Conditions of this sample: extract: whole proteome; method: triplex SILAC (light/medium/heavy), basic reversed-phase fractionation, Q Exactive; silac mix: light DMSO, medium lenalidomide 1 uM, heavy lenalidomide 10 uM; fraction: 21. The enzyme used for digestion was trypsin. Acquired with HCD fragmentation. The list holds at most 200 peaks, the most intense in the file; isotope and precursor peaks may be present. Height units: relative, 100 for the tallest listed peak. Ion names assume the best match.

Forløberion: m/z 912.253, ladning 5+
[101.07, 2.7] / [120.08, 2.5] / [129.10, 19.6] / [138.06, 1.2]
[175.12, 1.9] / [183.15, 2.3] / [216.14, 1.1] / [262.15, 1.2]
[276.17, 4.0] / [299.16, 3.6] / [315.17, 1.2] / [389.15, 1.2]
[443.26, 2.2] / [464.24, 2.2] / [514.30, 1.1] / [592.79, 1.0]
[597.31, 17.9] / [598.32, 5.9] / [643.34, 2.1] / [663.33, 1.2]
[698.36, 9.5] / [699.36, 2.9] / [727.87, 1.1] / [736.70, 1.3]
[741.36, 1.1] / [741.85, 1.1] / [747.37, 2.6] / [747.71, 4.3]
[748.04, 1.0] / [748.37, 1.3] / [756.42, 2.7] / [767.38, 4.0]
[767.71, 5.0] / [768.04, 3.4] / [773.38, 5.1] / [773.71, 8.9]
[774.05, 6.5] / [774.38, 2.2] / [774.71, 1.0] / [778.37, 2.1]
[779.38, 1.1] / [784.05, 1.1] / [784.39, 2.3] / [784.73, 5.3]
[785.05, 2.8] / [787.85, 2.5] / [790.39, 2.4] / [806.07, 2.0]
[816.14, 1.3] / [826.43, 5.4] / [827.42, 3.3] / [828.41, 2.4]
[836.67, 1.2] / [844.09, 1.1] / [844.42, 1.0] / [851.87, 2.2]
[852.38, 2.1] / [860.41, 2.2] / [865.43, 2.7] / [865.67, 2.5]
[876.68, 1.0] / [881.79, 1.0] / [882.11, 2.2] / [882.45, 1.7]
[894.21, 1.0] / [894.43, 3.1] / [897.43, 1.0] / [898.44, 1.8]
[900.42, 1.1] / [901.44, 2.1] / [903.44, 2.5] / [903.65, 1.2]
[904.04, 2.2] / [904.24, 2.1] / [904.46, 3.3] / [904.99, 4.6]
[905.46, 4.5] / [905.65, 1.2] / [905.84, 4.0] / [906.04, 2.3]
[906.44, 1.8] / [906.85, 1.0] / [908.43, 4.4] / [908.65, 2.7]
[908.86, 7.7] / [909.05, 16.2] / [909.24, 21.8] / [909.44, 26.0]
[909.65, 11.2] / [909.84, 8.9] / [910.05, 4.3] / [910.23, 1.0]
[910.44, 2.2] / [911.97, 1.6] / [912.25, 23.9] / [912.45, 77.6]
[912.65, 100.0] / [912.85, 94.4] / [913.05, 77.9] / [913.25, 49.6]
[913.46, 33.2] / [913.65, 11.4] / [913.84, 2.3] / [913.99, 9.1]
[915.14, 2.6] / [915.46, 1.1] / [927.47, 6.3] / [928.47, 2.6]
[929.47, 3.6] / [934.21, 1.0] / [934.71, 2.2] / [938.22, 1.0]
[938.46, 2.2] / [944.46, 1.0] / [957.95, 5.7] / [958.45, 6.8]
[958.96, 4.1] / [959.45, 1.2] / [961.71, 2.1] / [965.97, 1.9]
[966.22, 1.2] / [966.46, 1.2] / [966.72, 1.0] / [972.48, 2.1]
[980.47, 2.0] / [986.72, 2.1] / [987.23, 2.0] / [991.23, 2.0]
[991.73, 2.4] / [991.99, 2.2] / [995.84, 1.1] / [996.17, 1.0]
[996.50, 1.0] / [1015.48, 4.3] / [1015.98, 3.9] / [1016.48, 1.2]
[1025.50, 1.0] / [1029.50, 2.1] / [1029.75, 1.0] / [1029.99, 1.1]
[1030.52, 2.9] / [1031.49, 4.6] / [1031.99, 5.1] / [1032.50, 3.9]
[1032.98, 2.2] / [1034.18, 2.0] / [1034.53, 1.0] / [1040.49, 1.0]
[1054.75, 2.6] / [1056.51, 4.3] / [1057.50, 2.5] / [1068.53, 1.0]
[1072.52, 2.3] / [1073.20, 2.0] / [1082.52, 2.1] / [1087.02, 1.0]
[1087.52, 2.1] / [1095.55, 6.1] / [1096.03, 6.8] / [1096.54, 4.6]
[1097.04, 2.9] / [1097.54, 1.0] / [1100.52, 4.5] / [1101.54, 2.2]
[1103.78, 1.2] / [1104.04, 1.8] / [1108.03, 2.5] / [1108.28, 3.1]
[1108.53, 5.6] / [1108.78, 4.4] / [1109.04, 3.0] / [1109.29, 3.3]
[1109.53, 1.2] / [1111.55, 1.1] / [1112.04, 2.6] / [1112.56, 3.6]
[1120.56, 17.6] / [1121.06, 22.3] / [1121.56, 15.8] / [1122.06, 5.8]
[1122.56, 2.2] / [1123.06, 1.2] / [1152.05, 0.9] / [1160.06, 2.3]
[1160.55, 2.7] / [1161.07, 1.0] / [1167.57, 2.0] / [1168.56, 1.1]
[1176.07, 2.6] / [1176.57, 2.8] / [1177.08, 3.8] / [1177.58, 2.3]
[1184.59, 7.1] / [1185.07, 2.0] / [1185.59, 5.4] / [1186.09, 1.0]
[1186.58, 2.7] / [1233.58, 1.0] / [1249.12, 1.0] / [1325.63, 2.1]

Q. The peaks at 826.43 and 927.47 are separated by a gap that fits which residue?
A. The observed gap, 101.04, agrees with the residue mass of threonine (T), 101.05.

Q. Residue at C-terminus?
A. Arginine, symbol R.

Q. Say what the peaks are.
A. y1 (175.12), y2 (262.15), y5 (597.31), y5(2+) (299.16), y6 (698.36), y7 (826.43), y8 (927.47), y8(2+) (464.24), y9 (1056.51), y10(2+) (592.79), y13(2+) (778.37), y17(2+) (1015.48), y19(2+) (1120.56), y19(3+) (747.37), y22(3+) (881.79), b2 (216.14), b4 (443.26), b5 (514.30), b6 (643.34), b7 (756.42), b10 (1100.52), b15(2+) (851.87), b17(2+) (957.95), b18(2+) (1031.49), b19(2+) (1095.55), b20(3+) (773.38), b28(3+) (1087.52), y19-H2O(2+) (1111.55), y19-NH3(2+) (1112.04), y20-NH3(2+) (1176.07), b10-H2O (1082.52), b12-H2O (1325.63), b12-H2O(2+) (663.33), b19-NH3(2+) (1087.02), parent-H2O(5+) (908.65), parent(5+) (912.25), internal SQV (315.17), immonium Q (101.07), immonium F (120.08), y5 isotope (598.32), y6 isotope (699.36), y19(3+) isotope (747.71), y19(3+) 2nd isotope (748.04), b20(3+) isotope (773.71), b20(3+) 2nd isotope (774.05), b20(3+) 3rd isotope (774.38), b15(2+) isotope (852.38), y22(3+) isotope (882.11), y22(3+) 2nd isotope (882.45), parent(5+) isotope (912.45), parent(5+) 2nd isotope (912.65), parent(5+) 3rd isotope (912.85), b17(2+) isotope (958.45), b17(2+) 2nd isotope (958.96), y17(2+) isotope (1015.98), y17(2+) 2nd isotope (1016.48), b18(2+) isotope (1031.99), b18(2+) 2nd isotope (1032.50), y19(2+) isotope (1121.06), y19(2+) 2nd isotope (1121.56), y19(2+) 3rd isotope (1122.06), y20-NH3(2+) isotope (1176.57), y20-NH3(2+) 2nd isotope (1177.08), y20-NH3(2+) 3rd isotope (1177.58)

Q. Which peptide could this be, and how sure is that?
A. KSQVAELNDDDKDDEIVFKQPISC(cam)VKEEIQETQTPTHSR
Reliability: firm, 99%

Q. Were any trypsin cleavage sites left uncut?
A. Cleavage did not occur after K1, K12, K19 and K26; the total is 4.

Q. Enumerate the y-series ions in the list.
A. y1, y2, y5, y6, y7, y8, y9, y10, y13, y17, y19 and y22.